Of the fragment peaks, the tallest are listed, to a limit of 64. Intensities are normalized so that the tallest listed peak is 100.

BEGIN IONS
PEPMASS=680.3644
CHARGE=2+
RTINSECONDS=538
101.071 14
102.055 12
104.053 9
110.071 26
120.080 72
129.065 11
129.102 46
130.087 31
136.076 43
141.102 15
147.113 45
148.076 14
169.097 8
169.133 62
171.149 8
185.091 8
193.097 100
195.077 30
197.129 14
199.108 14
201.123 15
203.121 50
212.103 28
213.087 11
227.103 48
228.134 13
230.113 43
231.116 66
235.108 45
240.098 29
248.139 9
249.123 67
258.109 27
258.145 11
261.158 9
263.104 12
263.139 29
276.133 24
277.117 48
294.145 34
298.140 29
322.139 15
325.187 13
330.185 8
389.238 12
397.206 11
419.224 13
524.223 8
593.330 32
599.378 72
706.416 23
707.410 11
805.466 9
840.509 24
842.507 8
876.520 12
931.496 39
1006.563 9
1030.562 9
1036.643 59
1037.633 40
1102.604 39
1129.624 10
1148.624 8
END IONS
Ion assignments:
| m/z | ion |
|---|---|
| 147.113 | y1 |
| 389.238 | y3 |
| 593.330 | y5 |
| 706.416 | y6 |
| 876.520 | y8 |
| 1102.604 | y10 |
| 258.109 | b2 |
| 129.102 | y1-H2O |
| 130.087 | y1-NH3 |
| 258.145 | y2-H2O |
| 240.098 | b2-H2O |
| 101.071 | a1 |
| 230.113 | a2 |
| 298.140 | internal PEA |
| 397.206 | internal PEAV |
| 102.055 | immonium E |
| 120.080 | immonium F |
| 707.410 | y6 isotope |
Potential peptides:
1. QEPEAVIGFLEK	0.99
PTMs: none | Elemental formula: C62H98N14O20 | Theoretical neutral mass: 1358.7082 Da | Matched intensity: 29% | Backbone bonds with an ion: 6 of 11 | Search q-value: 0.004 | Species: Helicobacter pylori | Neutral mass: 1358.714 Da | Residues whose order the peaks leave open: Q1-E2, P3-E4, A5-V6, G8-F9, L10-E11

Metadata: Proteins were subjected to digestion with trypsin.